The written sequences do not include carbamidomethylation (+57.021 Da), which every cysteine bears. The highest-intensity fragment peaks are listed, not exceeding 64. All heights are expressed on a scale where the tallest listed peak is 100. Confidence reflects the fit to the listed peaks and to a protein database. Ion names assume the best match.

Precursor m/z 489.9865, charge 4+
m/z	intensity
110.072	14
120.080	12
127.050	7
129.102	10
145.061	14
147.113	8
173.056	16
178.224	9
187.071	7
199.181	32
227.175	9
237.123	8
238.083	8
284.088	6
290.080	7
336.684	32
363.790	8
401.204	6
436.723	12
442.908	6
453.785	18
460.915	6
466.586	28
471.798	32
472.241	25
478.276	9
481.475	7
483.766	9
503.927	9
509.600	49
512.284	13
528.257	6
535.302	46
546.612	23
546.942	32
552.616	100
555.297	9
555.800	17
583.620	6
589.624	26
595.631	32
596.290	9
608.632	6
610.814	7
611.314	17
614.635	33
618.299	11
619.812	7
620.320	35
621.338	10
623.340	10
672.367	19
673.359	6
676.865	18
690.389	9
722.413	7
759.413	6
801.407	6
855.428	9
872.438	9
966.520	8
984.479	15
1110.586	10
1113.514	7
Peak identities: 552.616 is y15^3; 509.600 is y14^3; 535.302 is y5; 614.635 is y17^3; 336.684 is y6^2; 595.631 is y16^3; 466.586 is y13^3; 472.241 is y9^2; 672.367 is y6; 173.056 is b2; 110.072 is immonium H; 145.061 is a2; 436.723 is y8^2; 120.080 is immonium F; 478.276 is y4; 872.438 is y8; 187.071 is internal GE; 284.088 is b3-H2O; 801.407 is y7; 401.204 is y7^2; 442.908 is y12^3
Hits:
1. DGEEEARQVAAEHGFGVR | 0.99
Mods: none
Calculated monoisotopic mass: 1955.9086 Da
Mass error: +4.2 ppm
Bonds covered: 12 of 17
Precursor neutral mass: 1955.917 Da
Order taken from the database: R7-V9, F15-R18

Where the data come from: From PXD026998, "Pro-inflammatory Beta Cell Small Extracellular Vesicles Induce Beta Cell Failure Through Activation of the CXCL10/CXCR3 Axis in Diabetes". Sample: Mus musculus. Conditions of this sample: strain: MIN6; material: small extracellular vesicles from beta cells; treatment: pro-inflammatory cytokines. Cleavage enzyme: trypsin. Acquisition details: instrument Orbitrap Fusion Lumos, fragmentation HCD.